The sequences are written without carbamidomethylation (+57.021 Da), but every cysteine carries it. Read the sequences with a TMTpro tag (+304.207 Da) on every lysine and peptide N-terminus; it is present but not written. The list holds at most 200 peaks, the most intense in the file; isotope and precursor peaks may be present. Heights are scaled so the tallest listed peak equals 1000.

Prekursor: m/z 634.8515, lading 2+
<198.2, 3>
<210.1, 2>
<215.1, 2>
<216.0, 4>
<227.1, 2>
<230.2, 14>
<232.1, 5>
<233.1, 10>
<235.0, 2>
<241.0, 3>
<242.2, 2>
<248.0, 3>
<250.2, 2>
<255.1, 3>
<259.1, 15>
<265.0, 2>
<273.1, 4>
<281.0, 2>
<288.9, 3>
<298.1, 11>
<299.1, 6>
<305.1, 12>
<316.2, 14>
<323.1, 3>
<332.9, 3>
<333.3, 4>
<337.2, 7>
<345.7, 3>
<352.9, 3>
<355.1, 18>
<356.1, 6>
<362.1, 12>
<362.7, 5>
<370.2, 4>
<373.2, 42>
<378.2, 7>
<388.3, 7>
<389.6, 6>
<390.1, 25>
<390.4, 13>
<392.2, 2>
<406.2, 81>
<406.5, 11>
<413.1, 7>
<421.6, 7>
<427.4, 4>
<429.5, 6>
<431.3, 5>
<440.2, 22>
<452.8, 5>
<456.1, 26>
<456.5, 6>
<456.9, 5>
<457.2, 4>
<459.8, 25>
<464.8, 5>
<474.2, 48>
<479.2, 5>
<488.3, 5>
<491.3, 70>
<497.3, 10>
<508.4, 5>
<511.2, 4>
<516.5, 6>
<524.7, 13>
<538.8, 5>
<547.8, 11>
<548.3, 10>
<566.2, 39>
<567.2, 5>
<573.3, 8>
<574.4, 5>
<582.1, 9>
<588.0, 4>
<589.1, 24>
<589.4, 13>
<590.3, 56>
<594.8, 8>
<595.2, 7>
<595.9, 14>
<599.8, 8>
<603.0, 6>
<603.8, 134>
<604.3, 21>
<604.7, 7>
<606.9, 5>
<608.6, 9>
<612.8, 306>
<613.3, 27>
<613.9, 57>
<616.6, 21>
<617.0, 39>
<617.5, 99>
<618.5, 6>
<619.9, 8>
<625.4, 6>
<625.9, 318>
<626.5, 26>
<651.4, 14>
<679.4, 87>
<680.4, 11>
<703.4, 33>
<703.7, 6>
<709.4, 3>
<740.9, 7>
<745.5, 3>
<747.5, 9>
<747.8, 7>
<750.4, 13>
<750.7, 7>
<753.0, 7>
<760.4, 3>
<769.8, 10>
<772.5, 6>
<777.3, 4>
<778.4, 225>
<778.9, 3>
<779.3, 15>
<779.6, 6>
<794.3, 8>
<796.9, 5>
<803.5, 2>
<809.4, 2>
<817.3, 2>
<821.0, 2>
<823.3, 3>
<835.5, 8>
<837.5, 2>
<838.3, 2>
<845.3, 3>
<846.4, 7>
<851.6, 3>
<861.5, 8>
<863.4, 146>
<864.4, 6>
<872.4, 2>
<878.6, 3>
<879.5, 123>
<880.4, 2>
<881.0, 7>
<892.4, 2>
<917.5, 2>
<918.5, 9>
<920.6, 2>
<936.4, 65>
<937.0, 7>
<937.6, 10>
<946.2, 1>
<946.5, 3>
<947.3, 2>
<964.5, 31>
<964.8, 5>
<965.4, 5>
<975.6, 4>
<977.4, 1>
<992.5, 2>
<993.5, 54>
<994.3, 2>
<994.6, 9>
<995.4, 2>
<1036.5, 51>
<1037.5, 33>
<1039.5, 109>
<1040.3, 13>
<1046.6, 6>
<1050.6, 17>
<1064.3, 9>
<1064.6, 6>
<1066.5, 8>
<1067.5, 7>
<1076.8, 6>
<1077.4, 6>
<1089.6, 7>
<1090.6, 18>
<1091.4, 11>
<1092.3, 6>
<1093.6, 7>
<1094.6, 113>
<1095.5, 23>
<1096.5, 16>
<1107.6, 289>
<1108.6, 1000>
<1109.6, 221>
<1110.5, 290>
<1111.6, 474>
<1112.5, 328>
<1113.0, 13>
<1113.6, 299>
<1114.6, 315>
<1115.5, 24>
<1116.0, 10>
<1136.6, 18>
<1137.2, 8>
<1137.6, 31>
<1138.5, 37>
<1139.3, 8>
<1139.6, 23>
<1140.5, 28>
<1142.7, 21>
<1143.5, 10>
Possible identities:
1. TCLVTGGTR: firm
PTMs: only the fixed ones; Formula: C46[13C]7H94N14[15N]2O17S; Calculated mass: 1267.6879 Da; Precursor mass error: +0.4 ppm; Bond coverage: 8 of 8; Protein: 3-oxoacyl-[acyl-carrier protein] reductase (KY5_0707, A0A291Q2K7); Species: Streptomyces formicae
Annotation: y5 491.3; y6 +V 590.3; y7 +L 703.4; y8 +C 863.4; b1 +T 406.2; b2 +C 566.2; b3 +L 679.4; b4 +V 778.4; b5 +T 879.5; b6 +G 936.4; b7 +G 993.5; b8 +T 1094.6; y4-NH3 373.2; y5-NH3 474.2; parent-H2O 2+ 625.9; b2 isotope 567.2; b3 isotope 680.4; y8 isotope 864.4; b5 isotope 880.4; b8 isotope 1095.5

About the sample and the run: organism=Streptomyces formicae. The sample: material: whole-cell biomass; medium: SFM agar; time: 5 days growth. Cleaved with trypsin. Run on Orbitrap Eclipse, fragmented with CID. Expect fragment mass errors of up to 0.5 m/z.